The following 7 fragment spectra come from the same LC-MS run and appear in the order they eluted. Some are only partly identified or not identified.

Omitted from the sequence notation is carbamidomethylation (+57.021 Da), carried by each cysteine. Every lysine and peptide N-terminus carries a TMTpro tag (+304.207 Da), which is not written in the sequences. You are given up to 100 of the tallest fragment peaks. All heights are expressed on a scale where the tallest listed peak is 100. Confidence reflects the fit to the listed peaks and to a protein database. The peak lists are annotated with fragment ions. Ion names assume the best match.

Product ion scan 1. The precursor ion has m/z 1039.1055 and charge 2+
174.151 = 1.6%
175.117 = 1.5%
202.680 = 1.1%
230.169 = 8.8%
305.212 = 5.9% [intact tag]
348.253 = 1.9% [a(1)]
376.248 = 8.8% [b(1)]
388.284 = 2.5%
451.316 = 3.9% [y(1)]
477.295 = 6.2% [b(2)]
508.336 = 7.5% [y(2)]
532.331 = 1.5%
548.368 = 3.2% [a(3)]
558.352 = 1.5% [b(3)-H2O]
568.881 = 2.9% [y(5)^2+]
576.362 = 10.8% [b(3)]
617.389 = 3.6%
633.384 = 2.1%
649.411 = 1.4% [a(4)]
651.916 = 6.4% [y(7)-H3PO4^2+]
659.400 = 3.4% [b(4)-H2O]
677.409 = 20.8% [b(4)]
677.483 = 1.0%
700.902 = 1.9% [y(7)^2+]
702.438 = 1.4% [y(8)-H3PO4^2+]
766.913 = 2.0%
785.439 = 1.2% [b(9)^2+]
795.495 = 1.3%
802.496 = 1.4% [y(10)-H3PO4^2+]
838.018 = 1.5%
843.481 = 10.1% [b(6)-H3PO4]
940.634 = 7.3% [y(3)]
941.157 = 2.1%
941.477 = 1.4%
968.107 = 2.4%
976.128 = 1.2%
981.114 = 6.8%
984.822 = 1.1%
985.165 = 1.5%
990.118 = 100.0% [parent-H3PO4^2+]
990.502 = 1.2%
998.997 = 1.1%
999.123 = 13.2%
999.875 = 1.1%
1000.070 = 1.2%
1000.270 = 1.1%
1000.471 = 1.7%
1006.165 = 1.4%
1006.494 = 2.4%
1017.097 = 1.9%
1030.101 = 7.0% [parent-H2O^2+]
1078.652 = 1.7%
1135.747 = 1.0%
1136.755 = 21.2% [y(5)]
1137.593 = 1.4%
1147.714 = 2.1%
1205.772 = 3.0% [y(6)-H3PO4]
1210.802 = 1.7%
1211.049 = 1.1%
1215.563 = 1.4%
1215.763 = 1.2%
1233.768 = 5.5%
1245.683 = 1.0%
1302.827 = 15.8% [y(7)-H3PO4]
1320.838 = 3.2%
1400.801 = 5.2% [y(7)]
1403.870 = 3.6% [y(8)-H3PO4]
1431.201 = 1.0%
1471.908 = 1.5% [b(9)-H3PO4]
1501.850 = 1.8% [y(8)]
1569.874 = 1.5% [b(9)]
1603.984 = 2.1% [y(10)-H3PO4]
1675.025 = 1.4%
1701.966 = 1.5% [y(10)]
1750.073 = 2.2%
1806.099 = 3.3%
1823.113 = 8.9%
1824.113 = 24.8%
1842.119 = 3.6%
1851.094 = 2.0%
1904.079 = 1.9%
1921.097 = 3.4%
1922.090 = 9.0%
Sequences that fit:
- ATVTPS[Phospho]PVKGK, 99%

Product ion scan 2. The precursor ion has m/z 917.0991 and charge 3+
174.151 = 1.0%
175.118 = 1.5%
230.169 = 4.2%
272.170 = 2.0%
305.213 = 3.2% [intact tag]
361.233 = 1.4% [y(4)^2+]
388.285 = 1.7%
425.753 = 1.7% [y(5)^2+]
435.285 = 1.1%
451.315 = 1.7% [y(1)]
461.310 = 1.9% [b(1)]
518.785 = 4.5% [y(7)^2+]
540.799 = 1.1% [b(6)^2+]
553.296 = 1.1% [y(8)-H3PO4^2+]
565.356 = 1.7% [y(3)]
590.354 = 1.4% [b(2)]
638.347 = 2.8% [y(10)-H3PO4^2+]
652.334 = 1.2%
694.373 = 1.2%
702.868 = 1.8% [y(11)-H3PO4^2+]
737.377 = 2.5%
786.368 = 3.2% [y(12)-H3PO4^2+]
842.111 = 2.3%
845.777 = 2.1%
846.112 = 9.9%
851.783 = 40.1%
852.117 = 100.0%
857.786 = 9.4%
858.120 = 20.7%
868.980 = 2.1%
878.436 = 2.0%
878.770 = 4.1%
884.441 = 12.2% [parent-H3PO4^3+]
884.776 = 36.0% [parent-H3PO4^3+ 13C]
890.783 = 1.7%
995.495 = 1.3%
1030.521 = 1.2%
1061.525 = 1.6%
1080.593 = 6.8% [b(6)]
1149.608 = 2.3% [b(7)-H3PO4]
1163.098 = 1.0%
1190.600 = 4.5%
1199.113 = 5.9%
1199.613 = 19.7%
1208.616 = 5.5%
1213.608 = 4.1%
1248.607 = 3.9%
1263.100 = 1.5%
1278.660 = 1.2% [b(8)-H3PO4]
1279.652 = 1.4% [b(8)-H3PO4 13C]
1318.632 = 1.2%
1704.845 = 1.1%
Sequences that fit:
- REVLYDS[Phospho]EGLS[Phospho]GEERGGK, 90%

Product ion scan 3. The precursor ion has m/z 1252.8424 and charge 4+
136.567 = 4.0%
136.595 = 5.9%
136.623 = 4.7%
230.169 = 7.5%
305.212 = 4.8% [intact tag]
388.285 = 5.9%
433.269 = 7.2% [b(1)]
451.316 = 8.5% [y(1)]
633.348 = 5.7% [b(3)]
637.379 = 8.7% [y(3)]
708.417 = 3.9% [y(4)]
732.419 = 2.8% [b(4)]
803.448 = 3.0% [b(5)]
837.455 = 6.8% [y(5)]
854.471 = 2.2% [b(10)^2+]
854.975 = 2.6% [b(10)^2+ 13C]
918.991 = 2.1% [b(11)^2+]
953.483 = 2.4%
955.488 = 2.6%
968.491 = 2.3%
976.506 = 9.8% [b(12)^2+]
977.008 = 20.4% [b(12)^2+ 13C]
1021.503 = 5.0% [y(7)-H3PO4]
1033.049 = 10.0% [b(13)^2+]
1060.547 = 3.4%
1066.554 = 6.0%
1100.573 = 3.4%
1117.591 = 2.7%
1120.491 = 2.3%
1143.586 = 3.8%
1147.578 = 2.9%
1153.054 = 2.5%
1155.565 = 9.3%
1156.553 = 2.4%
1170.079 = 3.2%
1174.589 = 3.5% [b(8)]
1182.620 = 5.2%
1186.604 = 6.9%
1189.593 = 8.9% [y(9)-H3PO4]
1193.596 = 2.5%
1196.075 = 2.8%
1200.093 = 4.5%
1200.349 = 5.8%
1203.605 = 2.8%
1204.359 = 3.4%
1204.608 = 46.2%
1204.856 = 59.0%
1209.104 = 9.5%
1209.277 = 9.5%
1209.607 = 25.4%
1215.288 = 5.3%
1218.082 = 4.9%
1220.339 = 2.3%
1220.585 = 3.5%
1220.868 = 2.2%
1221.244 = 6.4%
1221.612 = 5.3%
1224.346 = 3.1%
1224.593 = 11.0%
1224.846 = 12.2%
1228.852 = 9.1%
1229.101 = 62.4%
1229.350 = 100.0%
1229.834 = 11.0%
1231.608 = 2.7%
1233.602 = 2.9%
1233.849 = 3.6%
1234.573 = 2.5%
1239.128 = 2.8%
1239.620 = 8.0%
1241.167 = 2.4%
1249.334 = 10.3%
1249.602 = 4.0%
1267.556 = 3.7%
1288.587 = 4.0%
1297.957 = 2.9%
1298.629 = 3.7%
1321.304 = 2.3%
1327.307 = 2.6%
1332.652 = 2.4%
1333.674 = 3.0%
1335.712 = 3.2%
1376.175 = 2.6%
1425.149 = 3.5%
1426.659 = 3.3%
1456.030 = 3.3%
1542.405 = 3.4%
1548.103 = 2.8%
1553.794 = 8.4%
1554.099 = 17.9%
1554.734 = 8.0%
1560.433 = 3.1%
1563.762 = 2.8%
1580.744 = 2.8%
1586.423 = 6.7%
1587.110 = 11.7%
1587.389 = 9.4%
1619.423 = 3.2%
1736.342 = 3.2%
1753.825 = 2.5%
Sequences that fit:
- QAEVANQETKEDLPAENGETKTEES[Phospho]PAS[Phospho]DEAGEK, 75%
- QAEVANQETKEDLPAENGETKT[Phospho]EESPAS[Phospho]DEAGEK, 5%
The site of the modification is ambiguous.

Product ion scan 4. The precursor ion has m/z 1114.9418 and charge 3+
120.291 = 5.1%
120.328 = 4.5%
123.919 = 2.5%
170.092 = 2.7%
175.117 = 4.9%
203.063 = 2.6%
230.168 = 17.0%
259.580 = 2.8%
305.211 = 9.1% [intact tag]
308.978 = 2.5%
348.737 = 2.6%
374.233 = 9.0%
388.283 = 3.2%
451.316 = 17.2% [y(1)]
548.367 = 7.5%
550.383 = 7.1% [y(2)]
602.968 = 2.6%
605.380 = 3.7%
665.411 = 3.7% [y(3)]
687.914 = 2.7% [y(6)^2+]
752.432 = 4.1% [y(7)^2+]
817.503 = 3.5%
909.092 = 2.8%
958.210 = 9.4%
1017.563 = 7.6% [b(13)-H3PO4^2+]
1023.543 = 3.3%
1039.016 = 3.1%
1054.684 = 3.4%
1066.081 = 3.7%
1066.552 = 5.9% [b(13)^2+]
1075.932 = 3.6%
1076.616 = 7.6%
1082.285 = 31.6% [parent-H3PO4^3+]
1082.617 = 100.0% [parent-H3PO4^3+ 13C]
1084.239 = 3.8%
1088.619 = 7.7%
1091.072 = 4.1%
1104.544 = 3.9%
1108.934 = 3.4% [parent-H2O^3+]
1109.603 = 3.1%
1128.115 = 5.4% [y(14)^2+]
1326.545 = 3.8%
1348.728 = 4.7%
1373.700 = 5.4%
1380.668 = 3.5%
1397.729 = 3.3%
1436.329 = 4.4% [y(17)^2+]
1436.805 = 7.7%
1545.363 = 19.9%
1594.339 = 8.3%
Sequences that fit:
- S[Phospho]PSKPLPEVTDEYKNDVK, 85%

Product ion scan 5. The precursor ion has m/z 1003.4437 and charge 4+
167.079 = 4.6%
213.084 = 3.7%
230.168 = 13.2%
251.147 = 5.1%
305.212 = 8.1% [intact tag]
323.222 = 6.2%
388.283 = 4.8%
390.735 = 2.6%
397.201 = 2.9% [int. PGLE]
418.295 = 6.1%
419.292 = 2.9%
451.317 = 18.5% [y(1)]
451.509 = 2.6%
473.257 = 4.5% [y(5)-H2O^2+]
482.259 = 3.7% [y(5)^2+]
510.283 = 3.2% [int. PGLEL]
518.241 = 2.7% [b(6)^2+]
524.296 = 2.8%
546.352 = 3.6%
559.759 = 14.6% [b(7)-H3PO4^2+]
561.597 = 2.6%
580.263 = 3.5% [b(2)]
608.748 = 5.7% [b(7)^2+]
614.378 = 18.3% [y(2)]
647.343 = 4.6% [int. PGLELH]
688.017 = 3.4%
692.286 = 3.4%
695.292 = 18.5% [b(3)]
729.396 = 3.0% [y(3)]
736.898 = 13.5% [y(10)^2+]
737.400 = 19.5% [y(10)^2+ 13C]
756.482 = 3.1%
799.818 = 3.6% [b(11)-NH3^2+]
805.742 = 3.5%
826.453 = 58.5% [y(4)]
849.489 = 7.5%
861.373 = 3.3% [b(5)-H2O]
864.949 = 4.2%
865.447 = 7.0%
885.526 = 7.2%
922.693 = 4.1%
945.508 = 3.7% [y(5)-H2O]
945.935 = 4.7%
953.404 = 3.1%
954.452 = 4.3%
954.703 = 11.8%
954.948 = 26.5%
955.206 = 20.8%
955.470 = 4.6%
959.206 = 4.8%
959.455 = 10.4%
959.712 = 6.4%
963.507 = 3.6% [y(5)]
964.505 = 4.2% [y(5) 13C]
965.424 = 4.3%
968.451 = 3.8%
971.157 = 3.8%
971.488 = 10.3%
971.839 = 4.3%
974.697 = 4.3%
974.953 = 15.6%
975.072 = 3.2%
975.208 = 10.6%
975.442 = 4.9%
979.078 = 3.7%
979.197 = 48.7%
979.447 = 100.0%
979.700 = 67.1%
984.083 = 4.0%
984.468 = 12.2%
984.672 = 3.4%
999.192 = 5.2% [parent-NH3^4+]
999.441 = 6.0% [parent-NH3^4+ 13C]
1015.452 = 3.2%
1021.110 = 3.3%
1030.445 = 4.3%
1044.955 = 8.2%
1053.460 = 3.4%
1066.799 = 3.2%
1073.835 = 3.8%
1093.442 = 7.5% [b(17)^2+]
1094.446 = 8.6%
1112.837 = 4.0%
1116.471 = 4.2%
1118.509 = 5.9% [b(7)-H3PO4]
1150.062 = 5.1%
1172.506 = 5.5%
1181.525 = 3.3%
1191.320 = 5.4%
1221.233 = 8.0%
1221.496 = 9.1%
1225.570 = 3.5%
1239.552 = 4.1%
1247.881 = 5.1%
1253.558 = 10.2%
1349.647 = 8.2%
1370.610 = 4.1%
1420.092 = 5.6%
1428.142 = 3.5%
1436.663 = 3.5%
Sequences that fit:
- CDDSPRT[Phospho]PSNTPSAEADWS[Phospho]PGLELHPDYK, 50%
- CDDS[Phospho]PRTPSNTPSAEADWS[Phospho]PGLELHPDYK, 15%
- CDDSPRT[Phospho]PSNT[Phospho]PSAEADWSPGLELHPDYK, 10%
The site of the modification is ambiguous.

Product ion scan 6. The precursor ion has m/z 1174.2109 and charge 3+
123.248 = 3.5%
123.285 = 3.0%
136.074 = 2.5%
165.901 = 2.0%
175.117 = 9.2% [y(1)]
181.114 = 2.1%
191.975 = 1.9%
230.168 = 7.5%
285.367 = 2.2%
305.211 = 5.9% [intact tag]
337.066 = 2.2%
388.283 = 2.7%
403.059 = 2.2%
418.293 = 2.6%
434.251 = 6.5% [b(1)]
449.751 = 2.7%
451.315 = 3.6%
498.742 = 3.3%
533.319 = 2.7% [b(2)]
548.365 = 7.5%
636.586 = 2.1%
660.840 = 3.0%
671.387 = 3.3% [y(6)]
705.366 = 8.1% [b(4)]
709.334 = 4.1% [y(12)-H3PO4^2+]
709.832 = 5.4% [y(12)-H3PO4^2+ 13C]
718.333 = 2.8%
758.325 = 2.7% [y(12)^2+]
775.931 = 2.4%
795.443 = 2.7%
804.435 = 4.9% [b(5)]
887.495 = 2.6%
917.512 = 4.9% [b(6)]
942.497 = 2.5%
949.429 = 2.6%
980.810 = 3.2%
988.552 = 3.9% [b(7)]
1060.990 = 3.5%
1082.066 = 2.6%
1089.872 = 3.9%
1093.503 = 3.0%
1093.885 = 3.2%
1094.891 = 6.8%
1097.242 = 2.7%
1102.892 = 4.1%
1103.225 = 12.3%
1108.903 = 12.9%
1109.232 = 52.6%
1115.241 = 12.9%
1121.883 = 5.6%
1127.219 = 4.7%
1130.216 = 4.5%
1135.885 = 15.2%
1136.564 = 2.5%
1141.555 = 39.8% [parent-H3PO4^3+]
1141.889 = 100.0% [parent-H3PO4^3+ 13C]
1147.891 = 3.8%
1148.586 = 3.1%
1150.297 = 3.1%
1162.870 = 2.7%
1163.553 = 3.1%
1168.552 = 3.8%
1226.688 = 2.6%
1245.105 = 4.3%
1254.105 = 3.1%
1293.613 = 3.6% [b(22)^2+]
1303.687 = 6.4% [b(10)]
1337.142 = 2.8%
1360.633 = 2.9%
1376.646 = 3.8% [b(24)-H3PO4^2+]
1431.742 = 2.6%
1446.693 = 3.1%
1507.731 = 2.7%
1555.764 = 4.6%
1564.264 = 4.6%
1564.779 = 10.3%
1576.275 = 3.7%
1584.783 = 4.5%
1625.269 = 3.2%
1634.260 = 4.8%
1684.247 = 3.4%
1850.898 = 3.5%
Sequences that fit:
- EVGDVIALSDITSSGAADRS[Phospho]QEPS[Phospho]PVGSRR, 55%
- EVGDVIALSDITS[Phospho]SGAADRSQEPS[Phospho]PVGSRR, 10%
- EVGDVIALSDITSS[Phospho]GAADRSQEPS[Phospho]PVGSRR, 10%
The site of the modification is ambiguous.

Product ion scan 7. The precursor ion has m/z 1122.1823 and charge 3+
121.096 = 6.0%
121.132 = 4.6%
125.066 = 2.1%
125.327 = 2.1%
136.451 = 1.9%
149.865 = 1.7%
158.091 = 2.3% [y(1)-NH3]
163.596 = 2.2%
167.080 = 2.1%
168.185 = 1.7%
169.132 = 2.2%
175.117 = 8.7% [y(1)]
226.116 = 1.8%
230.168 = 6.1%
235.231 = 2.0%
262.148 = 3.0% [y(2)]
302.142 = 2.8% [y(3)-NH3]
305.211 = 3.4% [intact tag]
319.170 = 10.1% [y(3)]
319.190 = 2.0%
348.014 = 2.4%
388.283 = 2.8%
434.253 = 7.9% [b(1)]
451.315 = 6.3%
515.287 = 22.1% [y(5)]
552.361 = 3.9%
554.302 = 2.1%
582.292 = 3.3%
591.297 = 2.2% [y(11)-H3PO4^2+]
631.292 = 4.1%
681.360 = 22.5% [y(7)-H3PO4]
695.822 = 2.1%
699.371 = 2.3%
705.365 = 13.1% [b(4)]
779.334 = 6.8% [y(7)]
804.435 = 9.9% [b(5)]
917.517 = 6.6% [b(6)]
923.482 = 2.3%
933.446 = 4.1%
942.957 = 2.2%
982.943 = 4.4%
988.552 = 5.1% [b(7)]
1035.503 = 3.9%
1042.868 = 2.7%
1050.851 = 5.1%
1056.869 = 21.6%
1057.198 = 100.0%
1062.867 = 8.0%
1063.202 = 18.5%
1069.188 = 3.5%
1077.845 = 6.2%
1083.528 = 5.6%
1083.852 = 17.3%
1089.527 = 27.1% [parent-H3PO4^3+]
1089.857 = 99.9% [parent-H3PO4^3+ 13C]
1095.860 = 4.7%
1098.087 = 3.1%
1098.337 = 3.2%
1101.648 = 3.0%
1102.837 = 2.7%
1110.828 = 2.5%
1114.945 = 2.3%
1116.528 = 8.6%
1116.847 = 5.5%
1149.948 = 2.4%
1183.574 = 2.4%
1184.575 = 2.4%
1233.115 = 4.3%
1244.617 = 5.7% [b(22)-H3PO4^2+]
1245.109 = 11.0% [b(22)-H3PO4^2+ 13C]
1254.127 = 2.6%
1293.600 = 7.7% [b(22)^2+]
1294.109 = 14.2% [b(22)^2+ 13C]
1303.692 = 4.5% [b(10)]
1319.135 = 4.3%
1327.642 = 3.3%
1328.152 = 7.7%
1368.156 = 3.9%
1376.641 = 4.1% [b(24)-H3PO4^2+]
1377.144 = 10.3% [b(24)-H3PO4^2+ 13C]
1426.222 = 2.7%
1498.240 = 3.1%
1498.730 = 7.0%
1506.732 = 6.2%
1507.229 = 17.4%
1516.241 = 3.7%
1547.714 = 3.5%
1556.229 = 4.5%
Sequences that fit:
- EVGDVIALSDITSS[Phospho]GAADRSQEPS[Phospho]PVGSR, 25%
- EVGDVIALSDITS[Phospho]SGAADRSQEPS[Phospho]PVGSR, 25%
- EVGDVIALSDITSSGAADRS[Phospho]QEPS[Phospho]PVGSR, 20%
- EVGDVIALSDIT[Phospho]SSGAADRSQEPS[Phospho]PVGSR, 10%
The site of the modification is ambiguous.

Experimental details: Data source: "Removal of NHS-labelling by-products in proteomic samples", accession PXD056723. The study's record names Homo sapiens and Bos taurus. Recorded for this sample: strain: Expi293; material: cell line tryptic peptides; treatment: pooled quench conditions; extract: phosphopeptide enriched (Zr IMAC); pooled channels: Tris, hydroxylamine, methylamine quench. Cleaved with trypsin. MS2 spectra: HCD, acquired on Orbitrap Ascend.